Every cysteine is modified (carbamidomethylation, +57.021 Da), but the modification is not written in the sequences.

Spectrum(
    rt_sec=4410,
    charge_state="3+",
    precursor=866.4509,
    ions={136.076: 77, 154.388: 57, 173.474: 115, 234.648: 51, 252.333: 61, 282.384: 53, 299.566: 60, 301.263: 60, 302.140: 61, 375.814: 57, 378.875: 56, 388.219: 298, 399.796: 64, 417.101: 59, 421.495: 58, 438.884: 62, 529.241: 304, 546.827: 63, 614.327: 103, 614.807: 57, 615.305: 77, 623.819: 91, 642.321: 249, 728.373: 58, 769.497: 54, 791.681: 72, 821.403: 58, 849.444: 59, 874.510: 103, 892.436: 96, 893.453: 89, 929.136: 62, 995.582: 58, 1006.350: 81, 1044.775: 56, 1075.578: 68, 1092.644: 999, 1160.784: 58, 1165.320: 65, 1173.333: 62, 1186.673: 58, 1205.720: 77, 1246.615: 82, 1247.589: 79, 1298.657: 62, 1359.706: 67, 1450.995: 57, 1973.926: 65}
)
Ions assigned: 388.219 [y4], 874.510 [y8], 1075.578 [y10 +NS], 892.436 [b7], 1246.615 [b11], 623.819 [b11(2+)], 1359.706 [b12 +I], 614.807 [b11-18(2+)], 136.076 [immonium Y], 615.305 [b11-18(2+) M+1]
Candidates: {"[+27.9949]-HFILTHDPSLGIYNSPYIIPGSK": 0.30}
Precursor neutral mass: 2596.331 Da

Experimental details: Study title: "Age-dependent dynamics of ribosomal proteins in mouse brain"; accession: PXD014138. Sample source (organism): Mus musculus. Conditions of this sample: strain: CD-1 IGS. Proteins were subjected to digestion with trypsin. Acquisition was done on Orbitrap Fusion.